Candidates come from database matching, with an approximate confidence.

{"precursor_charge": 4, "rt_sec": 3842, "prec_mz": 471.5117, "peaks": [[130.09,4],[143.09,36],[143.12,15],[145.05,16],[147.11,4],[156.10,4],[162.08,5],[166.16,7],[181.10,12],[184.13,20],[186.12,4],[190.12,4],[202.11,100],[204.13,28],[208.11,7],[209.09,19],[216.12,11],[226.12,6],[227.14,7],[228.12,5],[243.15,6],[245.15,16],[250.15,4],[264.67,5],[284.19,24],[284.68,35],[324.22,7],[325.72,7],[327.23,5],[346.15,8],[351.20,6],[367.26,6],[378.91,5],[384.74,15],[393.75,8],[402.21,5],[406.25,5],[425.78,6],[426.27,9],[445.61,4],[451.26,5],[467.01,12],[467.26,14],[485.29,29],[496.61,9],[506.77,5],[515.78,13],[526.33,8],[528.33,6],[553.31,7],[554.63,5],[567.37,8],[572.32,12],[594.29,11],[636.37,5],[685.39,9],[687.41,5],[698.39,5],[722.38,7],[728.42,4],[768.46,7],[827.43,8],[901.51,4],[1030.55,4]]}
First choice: QPGLTDKIEDVLRVDGK
Confidence: high, 99%
Other contenders: none found
Calculated monoisotopic mass: 1882.0160 Da
Precursor error: +0.9 ppm
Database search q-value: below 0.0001
Source protein: Uncharacterized protein (Esi_0013_0050, D8LE73)
Protein positions: 38-54
Observed mass: 1882.018 Da
Order not fixed by the main ion series: Q1-P2, G3-L4, T5-D6, L12-D15
Fragment ions: {"204.13": "y(2)", "209.09": "b(2)-NH3", "384.74": "y(7)-H2O++", "467.26": "parent-NH3++++", "515.78": "y(9)++", "572.32": "y(10)++", "467.01": "parent-H2O++++", "594.29": "b(6)-H2O", "496.61": "y(13)+++", "393.75": "y(7)++", "208.11": "b(2)-H2O", "722.38": "b(7)-H2O", "553.31": "y(15)+++", "226.12": "b(2)", "451.26": "y(8)++", "636.37": "y(11)++", "687.41": "y(6)", "506.77": "y(9)-H2O++", "1030.55": "y(9)", "130.09": "y(1)-NH3", "186.12": "y(2)-H2O", "901.51": "y(8)", "147.11": "y(1)"}

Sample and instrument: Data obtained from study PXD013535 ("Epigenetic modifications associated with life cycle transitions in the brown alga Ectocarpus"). Organism of origin: Ectocarpus siliculosus. Recorded for this sample: strain: Ec32; material: histones from isolated nuclei; extract: acid-extracted histones, SDS-PAGE gel band, protease digest. The peptides come from proteins digested with trypsin. Fragmentation: HCD; instrument: Q Exactive HF-X.